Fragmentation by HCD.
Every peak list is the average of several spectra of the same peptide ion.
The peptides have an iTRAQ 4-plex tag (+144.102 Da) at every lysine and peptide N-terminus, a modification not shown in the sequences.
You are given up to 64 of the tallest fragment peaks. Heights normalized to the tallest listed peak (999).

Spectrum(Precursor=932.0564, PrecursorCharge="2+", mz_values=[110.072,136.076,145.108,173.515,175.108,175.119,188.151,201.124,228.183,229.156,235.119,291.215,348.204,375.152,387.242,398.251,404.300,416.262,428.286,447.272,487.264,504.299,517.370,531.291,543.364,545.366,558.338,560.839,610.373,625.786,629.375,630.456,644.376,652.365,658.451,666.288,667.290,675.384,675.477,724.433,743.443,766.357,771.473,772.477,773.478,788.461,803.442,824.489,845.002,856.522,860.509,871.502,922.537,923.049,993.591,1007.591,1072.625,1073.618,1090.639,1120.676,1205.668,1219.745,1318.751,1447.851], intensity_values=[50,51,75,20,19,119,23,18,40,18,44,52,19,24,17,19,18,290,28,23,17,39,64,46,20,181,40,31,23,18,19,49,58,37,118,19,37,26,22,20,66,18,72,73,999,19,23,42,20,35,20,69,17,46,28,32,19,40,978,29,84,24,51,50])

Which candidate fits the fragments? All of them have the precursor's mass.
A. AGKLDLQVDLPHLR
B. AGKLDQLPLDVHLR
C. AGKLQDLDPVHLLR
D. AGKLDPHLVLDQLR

Option D, AGKLDPHLVLDQLR.

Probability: 99%
Peak annotations:
y1: 175.119
y3: 416.262
y4: 531.291
y5: 644.376
y6: 743.443
y7: 856.522
y8: 993.591
y9: 1090.639
y10: 1205.668
y11: 1318.751
y13^2+: 824.489
b3: 545.366
b4: 658.451
b5: 773.478
b7: 1007.591
b7^2+: 504.299
b8: 1120.676
b8^2+: 560.839
b9: 1219.745
b9^2+: 610.373
b11: 1447.851
b11^2+: 724.433
b12^2+: 788.461
b13^2+: 845.002
y3-H2O: 398.251
y9-H2O: 1072.625
y9-NH3: 1073.618
a1: 188.151
a3: 517.370
a4: 630.456
parent-H2O^2+: 923.049
internal PH: 235.119
internal PHL: 348.204
internal PHLV: 447.272
internal GKLD: 558.338
internal PHLVLD: 675.384
immonium H: 110.072
intact tag: 145.108